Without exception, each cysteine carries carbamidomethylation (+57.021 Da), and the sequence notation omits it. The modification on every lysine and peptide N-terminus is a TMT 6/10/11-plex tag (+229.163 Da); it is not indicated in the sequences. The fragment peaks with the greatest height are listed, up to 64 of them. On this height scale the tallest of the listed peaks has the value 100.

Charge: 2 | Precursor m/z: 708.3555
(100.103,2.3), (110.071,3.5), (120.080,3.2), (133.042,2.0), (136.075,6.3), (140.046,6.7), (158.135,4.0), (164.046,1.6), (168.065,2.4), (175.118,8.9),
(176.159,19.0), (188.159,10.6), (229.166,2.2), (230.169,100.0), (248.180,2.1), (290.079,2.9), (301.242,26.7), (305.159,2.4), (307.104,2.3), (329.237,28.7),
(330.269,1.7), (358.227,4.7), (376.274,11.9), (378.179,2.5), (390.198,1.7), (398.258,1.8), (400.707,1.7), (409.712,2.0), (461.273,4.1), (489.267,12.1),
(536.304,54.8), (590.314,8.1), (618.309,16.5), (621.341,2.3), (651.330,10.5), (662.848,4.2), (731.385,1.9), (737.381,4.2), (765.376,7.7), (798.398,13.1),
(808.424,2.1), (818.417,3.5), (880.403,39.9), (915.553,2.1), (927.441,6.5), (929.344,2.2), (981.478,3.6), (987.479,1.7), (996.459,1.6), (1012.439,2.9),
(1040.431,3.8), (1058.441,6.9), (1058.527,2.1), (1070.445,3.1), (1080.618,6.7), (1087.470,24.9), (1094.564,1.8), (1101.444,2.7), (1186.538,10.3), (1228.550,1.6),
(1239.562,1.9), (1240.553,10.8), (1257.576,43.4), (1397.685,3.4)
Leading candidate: VCQ(+0.98)FDCK (99%)
Modified residues: deamidation on Q3
Chemical formula: C55[13C]8H100N12[15N]2O18S2
Bond coverage: 6 of 6
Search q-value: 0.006
Protein: Uncharacterized protein (NEMVEDRAFT_v1g212, A7SBZ1)
Location: 678-684
Organism: Nematostella vectensis
Observed mass: 1414.696 Da
Order not fixed by the main ion series: none
Assignments:
230.169	intact tag
536.304	y2
880.403	b5
329.237	b1
301.242	a1
1087.470	y6
618.309	b3
798.398	y4
489.267	b2
376.274	y1
651.330	y3
590.314	a3
765.376	b4
927.441	y5
737.381	a4
461.273	a2
1040.431	b6
120.080	imm F
1070.445	y6-NH3
290.079	internal CQ(+0.98)
1012.439	a6
133.042	imm C(cam)

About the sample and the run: Origin (species): Nematostella vectensis. The sample: material: decellularized mesoglea (extracellular matrix). The sample was digested using trypsin. Run on Q Exactive.